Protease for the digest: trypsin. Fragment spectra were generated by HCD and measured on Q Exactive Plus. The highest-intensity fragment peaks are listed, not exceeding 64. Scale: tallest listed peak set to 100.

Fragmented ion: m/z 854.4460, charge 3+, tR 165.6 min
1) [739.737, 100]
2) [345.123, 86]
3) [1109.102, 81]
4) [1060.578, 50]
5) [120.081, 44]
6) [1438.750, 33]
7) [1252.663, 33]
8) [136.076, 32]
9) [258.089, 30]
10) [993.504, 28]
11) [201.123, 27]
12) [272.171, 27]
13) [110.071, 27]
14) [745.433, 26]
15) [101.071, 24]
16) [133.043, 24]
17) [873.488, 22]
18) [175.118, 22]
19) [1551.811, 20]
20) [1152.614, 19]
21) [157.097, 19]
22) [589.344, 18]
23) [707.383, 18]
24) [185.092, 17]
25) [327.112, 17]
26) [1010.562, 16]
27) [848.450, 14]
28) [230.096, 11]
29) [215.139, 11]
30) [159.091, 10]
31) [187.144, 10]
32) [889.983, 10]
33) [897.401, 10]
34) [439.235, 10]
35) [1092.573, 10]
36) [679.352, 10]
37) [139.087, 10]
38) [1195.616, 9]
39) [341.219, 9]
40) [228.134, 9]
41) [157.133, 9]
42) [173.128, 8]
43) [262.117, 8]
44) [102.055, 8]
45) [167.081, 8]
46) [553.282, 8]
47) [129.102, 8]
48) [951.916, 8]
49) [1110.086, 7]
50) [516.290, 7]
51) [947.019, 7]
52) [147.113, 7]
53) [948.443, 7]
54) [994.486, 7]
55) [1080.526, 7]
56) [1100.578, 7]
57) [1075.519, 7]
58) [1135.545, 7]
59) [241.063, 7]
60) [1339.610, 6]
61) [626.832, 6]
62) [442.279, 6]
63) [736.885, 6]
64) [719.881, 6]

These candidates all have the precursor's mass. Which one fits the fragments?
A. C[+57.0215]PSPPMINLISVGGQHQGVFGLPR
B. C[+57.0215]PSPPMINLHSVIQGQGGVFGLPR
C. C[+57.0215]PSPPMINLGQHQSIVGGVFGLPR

(A)

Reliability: 99%
Ions assigned: 739.737 y21^3+, 345.123 b3, 1109.102 y21^2+, 1060.578 y20^2+, 120.081 Imm-F, 1438.750 y14, 1252.663 y12, 258.089 b2, 201.123 internal IS, 272.171 y2, 110.071 Imm-H, 745.433 y7, 101.071 Imm-Q, 133.043 a1, 873.488 y8, 175.118 y1, 1551.811 y15, 1152.614 y22^2+, 157.097 internal VG, 589.344 y5, 185.092 internal PS, 327.112 b3-H2O, 1010.562 y9, 848.450 p-H2O^3+, 230.096 a2, 889.983 y17^2+, 897.401 b8, 439.235 internal PPMI, 1195.616 y11, 341.219 internal INL, 228.134 internal IN, 173.128 internal IS-CO, 167.081 internal PS-H2O, 553.282 internal PPMIN, 129.102 internal VG-CO, 1080.526 b21-NH3^2+, 1100.578 y21-NH3^2+, 626.832 y12^2+, 442.279 y4, 719.881 y14^2+